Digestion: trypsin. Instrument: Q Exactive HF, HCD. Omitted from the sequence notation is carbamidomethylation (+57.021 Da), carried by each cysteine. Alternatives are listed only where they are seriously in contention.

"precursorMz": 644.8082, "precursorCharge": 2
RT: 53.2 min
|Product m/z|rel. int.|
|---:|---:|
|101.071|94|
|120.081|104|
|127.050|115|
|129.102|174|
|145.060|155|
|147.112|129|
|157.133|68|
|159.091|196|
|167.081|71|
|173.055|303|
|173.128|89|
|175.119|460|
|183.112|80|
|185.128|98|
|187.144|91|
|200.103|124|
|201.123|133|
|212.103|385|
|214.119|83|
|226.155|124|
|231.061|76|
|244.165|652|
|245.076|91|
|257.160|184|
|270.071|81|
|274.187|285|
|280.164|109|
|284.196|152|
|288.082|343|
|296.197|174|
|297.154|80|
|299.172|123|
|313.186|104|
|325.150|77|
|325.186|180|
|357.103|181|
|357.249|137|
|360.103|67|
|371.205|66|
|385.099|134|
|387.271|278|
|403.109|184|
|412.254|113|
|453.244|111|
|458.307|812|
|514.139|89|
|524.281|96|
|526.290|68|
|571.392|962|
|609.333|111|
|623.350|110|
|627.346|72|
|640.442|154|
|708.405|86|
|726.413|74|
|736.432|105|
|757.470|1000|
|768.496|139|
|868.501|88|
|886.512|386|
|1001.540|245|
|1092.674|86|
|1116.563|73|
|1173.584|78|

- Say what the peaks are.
  a2 = 145.060 | internal LA-28 = 157.133 | W immonium = 159.091 | b2 = 173.055 | y1 = 175.119 | internal LA = 185.128 | internal DD = 231.061 | internal DE = 245.076 | y2-17 = 257.160 | b3-18 = 270.071 | y2 = 274.187 | internal AIV = 284.196 | b3 = 288.082 | internal DDE = 360.103 | internal WLA = 371.205 | b4-18 = 385.099 | y3 = 387.271 | b4 = 403.109 | y4 = 458.307 | b5-18 = 514.139 | y5 = 571.392 | y6 = 757.470 | y7-18 = 868.501 | y7 = 886.512 | y8 = 1001.540 | y9 = 1116.563 | y10 = 1173.584

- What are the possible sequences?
  N(deam)GDDEWLAIVR
Match probability: 0.99